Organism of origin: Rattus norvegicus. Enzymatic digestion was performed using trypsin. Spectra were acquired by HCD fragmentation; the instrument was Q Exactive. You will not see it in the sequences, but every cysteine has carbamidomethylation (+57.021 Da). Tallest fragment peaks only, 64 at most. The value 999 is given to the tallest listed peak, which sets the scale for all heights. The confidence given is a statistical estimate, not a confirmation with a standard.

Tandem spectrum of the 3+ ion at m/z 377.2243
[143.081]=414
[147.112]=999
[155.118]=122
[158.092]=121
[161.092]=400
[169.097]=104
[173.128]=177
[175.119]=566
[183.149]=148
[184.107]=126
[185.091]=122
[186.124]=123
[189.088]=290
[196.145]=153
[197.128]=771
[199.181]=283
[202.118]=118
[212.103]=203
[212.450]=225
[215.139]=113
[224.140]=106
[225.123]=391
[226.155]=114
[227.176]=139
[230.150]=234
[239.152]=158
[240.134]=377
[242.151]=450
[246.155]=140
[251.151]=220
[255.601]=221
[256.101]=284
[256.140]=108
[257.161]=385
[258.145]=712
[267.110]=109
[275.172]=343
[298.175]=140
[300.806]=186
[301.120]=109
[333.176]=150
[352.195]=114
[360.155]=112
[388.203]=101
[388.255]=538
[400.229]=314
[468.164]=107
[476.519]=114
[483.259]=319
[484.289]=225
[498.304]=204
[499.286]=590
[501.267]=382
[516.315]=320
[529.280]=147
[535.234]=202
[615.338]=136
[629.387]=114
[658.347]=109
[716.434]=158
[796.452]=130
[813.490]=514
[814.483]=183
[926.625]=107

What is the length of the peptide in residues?
10 residues long.

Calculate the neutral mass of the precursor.
Take the m/z, subtract 1.00728, multiply what remains by 3, and you get 1128.651 Da.

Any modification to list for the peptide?
No.

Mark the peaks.
mz,ion
147.112,y1
275.172,y2
388.255,y3
516.315,y4
629.387,y5
716.434,y6
813.490,y7
189.088,b2
501.267,b5
257.161,y2-H2O
258.145,y2-NH3
498.304,y4-H2O
499.286,y4-NH3
796.452,y7-NH3
483.259,b5-H2O
161.092,a2
298.175,internal PSL

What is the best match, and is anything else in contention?
STKPSLQIQK 99%

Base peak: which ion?
m/z 147.112 represents y1, namely the last residue (K), charge 1+.

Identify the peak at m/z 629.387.
You are looking at y5 at m/z 629.387, which corresponds to the last 5 residues (LQIQK), charge 1+.

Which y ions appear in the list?
y1, y2, y3, y4, y5, y6 and y7.